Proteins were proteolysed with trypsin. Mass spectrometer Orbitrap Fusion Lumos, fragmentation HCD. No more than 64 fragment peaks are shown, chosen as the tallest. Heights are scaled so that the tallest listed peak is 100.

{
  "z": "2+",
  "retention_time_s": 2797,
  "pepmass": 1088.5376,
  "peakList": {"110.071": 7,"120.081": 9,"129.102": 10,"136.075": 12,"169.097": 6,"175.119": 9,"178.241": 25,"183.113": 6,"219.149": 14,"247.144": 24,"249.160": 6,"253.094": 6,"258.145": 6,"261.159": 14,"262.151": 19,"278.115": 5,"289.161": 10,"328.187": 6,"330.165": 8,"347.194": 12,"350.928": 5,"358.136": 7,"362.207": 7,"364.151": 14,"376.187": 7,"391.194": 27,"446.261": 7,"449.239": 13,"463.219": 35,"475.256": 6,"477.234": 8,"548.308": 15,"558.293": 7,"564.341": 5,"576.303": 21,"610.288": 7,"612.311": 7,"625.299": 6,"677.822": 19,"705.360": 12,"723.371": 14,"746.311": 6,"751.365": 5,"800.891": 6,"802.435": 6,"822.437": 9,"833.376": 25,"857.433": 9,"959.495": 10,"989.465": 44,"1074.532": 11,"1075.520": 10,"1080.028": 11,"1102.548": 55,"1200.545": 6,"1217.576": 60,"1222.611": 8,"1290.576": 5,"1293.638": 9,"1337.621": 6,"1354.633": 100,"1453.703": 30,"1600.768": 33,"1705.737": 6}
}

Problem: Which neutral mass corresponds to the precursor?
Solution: The neutral mass is 2175.061 Da, from (m/z − 1.00728) × 2.

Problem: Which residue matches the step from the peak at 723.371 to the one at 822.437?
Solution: Gap: 99.066 | Match: valine (V) | Residue mass: 99.068

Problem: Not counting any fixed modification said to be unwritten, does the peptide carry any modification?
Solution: Negative.

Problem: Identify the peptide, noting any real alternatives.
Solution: VFTDIFVHDLGVNNVDESR, confident

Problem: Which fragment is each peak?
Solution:
mz,ion
110.07,H immonium
120.08,F immonium
175.12,y1
219.15,a2
247.14,b2
253.09,internal HD
261.16,internal IF
262.15,y2
330.17,internal TDI
364.15,internal FTD
376.19,internal DIF
391.19,y3
463.22,b4
475.26,internal DIFV
477.23,internal FTDI
548.31,a5
558.29,b5-H2O
576.30,b5
677.82,y12^2+
705.36,b6-H2O
723.37,b6
800.89,y14^2+
822.44,b7
833.38,y7
857.43,y15^2+
959.50,b8
989.47,y9
1074.53,b9
1080.03,p-NH3^2+
1102.55,y10
1200.55,y11-NH3
1217.58,y11
1354.63,y12
1453.70,y13
1600.77,y14

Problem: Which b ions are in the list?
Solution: b2, b4, b5, b6, b7, b8 and b9.